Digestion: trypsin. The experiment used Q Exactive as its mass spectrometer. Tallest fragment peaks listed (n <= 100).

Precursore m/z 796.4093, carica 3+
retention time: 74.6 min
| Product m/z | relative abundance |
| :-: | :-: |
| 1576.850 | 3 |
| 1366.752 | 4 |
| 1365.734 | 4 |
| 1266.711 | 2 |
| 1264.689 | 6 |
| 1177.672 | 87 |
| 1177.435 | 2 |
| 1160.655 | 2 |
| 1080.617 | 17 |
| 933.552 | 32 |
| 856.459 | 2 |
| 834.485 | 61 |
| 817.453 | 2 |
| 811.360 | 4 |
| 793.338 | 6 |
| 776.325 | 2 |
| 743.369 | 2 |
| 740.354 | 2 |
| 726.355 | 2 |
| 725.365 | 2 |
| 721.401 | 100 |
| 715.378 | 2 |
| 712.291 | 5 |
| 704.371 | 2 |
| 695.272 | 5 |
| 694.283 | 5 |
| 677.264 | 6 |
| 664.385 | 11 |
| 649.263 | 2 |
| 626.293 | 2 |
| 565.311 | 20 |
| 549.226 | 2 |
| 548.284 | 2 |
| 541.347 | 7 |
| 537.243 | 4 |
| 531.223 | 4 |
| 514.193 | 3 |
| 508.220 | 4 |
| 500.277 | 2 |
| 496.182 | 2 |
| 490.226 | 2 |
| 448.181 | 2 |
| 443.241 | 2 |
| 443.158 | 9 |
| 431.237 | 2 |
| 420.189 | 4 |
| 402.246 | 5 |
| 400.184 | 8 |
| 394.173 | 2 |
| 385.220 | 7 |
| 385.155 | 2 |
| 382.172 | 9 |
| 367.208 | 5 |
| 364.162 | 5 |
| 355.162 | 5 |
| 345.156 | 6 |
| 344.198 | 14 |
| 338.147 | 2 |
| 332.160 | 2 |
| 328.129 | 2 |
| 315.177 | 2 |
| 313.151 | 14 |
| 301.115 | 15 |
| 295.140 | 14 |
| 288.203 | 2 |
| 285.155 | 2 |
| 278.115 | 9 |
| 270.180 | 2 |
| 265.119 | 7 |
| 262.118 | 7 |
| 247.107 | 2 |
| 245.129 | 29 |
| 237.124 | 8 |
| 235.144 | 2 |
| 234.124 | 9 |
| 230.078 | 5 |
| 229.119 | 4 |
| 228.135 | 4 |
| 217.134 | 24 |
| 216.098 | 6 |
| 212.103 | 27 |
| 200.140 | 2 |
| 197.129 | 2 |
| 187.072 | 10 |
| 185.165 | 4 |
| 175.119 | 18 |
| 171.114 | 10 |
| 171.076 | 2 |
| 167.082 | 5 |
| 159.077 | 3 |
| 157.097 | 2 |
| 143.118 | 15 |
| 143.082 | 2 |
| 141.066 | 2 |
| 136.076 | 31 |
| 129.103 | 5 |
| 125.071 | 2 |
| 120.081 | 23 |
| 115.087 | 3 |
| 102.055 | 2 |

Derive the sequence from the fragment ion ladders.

The neutral mass of the precursor (m/z 796.4093, 3+) is 2386.206 Da.

Series: y; read from: C-terminus; start: water plus a proton (19.018):
y1 175.119: +156.101 = R
y2 288.203: +113.084 = L/I
y3 402.246: +114.043 = N
y4 565.311: +163.065 = Y
y5 664.385: +99.074 = V
y6 721.401: +57.016 = G
y7 834.485: +113.084 = L/I
y8 933.552: +99.067 = V
y9 1080.617: +147.065 = F
y10 1177.672: +97.055 = P
y11 1264.689: +87.017 = S
y12 1365.734: +101.045 = T
Taking the last y ion from MH+ leaves 1021.48 = unidentified residues

b ions, from the N-terminus, starting at a proton (1.007):
b(n) 187.072: +186.065 = a gap that fits W, or A + D, or E + G (order open)
b(n) 301.115: +114.043 = N
b(n) 448.181: +147.066 = F
b(n) 549.226: +101.045 = T
b(n) 712.291: +163.065 = Y
b(n) 811.360: +99.069 = V

Across the two ladders, b 811.360 to the complement of y 1365.734: 211.13 = unidentified residues

Result: [gap 186.065]NFTYV[gap 211.13]TSPFVLGVYNLR, incomplete where a mass is shown. Read L as L or I.

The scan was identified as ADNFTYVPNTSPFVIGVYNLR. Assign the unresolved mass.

AD weighs 186.064, for the gap of 186.065.
PN weighs 211.096, for the gap of 211.13.
Its calculated mass is 2386.196 Da, and the precursor gives 2386.206.

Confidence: very strong, 99%
Fragment ions:
m/z 120.081: F immonium
m/z 129.103: int(GV-CO)
m/z 136.076: Y immonium
m/z 143.118: int(IG-CO)
m/z 157.097: int(GV)
m/z 159.077: a(2)+
m/z 171.114: int(IG)
m/z 175.119: y(1)+
m/z 187.072: b(2)+
m/z 197.129: int(VP)
m/z 200.140: int(NL-CO)
m/z 212.103: int(PN)
m/z 216.098: int(NT)
m/z 217.134: int(PF-CO)
m/z 228.135: int(NL)
m/z 230.078: int(DN)
m/z 234.124: int(NF-CO)
m/z 237.124: int(TY-CO)
m/z 245.129: int(PF)
m/z 247.107: int(TY-H2O)
m/z 262.118: int(NF)
m/z 265.119: int(TY)
m/z 270.180: int(VIG)
m/z 278.115: int(YN)
m/z 288.203: y(2)+
m/z 295.140: int(PNT-H2O)
m/z 301.115: b(3)+
m/z 313.151: int(PNT)
m/z 332.160: int(SPF)
m/z 344.198: int(PFV)
m/z 385.220: y(3)-NH3+
m/z 400.184: int(PNTS)
m/z 402.246: y(3)+
m/z 420.189: a(4)+
m/z 448.181: b(4)+
m/z 531.223: b(5)-H2O+
m/z 548.284: y(4)-NH3+
m/z 549.226: b(5)+
m/z 565.311: y(4)+
m/z 664.385: y(5)+
m/z 694.283: b(6)-H2O+
m/z 695.272: b(6)-NH3+
m/z 704.371: y(6)-NH3+
m/z 712.291: b(6)+
m/z 721.401: y(6)+
m/z 811.360: b(7)+
m/z 817.453: y(7)-NH3+
m/z 834.485: y(7)+
m/z 933.552: y(8)+
m/z 1080.617: y(9)+
m/z 1160.655: y(10)-NH3+
m/z 1177.672: y(10)+
m/z 1264.689: y(11)+
m/z 1365.734: y(12)+
m/z 1576.850: y(14)+